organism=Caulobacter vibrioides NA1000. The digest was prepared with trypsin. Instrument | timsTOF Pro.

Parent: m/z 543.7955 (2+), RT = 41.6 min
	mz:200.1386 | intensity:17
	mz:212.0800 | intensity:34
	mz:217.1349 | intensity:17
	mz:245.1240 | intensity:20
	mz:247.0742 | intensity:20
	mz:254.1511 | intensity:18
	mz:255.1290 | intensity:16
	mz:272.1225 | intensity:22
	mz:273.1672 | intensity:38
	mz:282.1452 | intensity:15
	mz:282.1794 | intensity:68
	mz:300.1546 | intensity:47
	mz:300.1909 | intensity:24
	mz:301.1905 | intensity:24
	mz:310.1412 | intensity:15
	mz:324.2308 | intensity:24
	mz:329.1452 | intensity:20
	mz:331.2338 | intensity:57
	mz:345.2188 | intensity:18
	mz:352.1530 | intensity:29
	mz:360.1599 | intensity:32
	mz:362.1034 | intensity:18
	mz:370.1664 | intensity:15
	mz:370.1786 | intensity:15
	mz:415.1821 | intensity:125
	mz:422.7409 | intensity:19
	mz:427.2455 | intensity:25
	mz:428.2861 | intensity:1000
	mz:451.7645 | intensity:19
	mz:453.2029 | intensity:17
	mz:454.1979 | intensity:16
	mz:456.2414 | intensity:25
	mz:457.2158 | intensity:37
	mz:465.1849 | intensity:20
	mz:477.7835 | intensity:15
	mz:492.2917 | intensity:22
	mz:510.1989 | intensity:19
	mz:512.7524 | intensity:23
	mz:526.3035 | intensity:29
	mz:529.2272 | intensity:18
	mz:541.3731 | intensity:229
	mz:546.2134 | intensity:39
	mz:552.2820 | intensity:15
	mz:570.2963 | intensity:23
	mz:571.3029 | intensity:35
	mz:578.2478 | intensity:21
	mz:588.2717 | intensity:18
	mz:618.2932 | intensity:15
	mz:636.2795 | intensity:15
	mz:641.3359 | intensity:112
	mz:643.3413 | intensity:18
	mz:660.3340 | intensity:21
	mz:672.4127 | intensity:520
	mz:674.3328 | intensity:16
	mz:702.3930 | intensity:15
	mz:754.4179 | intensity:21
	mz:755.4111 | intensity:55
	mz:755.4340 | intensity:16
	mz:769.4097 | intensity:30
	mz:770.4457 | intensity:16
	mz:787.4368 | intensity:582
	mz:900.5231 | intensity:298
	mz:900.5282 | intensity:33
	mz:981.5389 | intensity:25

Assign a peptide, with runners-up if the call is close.
DALDMLPLAK (almost certain)

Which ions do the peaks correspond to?
200.1386 -> y2-H2O | 247.0742 -> int(DM) | 282.1452 -> b3-H2O | 282.1794 -> int(PLA) | 300.1546 -> b3 | 324.2308 -> int(LPL) | 331.2338 -> y3 | 360.1599 -> int(LDM) | 415.1821 -> b4 | 428.2861 -> y4 | 541.3731 -> y5 | 672.4127 -> y6 | 787.4368 -> y7 | 900.5231 -> y8

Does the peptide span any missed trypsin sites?
Count: 0.

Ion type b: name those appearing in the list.
b3 and b4.

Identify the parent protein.
3-polyprenyl-4-hydroxybenzoate decarboxylase (CCNA_00315, A0A0H3C3A6), residues 113 to 122.